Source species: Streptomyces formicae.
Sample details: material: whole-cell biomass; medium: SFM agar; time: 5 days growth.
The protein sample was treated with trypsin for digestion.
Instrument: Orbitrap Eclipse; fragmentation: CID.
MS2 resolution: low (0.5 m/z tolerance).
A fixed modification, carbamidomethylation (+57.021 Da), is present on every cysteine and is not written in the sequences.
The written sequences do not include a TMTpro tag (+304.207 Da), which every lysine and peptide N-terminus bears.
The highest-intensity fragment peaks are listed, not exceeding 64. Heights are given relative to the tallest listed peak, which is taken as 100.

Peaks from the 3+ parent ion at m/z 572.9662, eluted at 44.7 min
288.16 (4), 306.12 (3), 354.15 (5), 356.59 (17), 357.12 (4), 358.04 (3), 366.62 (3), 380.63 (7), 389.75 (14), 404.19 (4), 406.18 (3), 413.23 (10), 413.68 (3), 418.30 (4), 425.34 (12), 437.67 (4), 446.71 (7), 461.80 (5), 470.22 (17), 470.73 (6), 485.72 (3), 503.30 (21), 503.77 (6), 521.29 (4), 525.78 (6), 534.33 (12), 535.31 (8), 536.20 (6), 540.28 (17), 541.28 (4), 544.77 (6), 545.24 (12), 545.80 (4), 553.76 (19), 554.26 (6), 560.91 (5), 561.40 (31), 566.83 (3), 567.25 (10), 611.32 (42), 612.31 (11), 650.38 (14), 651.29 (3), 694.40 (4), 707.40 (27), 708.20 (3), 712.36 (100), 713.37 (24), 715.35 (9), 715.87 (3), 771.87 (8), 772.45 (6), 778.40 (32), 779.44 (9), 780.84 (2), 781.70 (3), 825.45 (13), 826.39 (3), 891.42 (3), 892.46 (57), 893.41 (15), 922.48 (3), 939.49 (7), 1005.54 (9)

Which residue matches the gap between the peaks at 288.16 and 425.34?
Delta = 137.18; match: histidine (H) (residue mass 137.06).

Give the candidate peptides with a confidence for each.
TEDGANITADHIR (0.99)

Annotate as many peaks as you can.
712.36 y6 | 892.46 b6 | 611.32 y5 | 778.40 b5 | 707.40 b4 | 713.37 y6 iso1 | 503.30 b7++ | 553.76 b8++ | 356.59 y6++ or y10+++ | 470.22 y8++ | 540.28 y4 | 893.41 b6 iso1 | 650.38 b3 | 389.75 b5++ | 825.45 y7 | 425.34 y3 | 534.33 y10++ | 612.31 y5 iso1 | 567.25 prec-H2O+++ | 413.23 y7++ | 779.44 b5 iso1 | 715.35 b11++ | 1005.54 b7 | 771.87 b12++ | 446.71 b6++ | 939.49 y8 | 694.40 y6-H2O | 288.16 y2 | 541.28 y4 iso1 | 826.39 y7 iso1 | 651.29 b3 iso1 | 406.18 b1

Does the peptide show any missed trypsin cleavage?
No site was missed.